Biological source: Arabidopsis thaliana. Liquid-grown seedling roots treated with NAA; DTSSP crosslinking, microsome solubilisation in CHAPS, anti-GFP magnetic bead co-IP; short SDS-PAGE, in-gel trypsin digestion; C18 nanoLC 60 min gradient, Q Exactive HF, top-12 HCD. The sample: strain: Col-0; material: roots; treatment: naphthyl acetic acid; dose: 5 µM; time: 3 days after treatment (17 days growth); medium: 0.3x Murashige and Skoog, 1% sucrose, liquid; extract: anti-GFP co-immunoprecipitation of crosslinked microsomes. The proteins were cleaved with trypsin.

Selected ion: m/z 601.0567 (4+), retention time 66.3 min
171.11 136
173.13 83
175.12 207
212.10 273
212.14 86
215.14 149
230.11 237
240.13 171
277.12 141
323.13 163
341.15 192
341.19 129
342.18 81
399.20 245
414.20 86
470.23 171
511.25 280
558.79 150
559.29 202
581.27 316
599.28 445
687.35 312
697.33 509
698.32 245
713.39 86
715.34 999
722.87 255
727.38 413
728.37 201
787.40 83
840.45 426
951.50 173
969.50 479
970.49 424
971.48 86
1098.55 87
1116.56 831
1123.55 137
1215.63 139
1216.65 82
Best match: QTSPPFGLEAGTVFELKEEGHK - 99%
Modifications: none
Chemical formula: C108H165N27O35
Precursor error: +0.6 ppm
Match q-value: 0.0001
Measured neutral mass: 2400.198 Da
Fragment assignments: 171.11 is internal-GL, 212.10 is b2-H2O, 230.11 is b2, 277.12 is internal-FE, 341.19 is y3, 399.20 is internal-PPFG, 414.20 is b4, 470.23 is y4, 511.25 is b5, 558.79 is y9^2, 559.29 is y9^2+i, 581.27 is y5-H2O, 599.28 is y5, 687.35 is y12^2, 697.33 is b7-H2O, 698.32 is b7-NH3, 715.34 is b7, 722.87 is y13^2, 727.38 is y6, 787.40 is y14^2, 840.45 is y7, 951.50 is y8-H2O, 969.50 is y8, 1098.55 is y9-H2O, 1116.56 is y9, 1215.63 is y10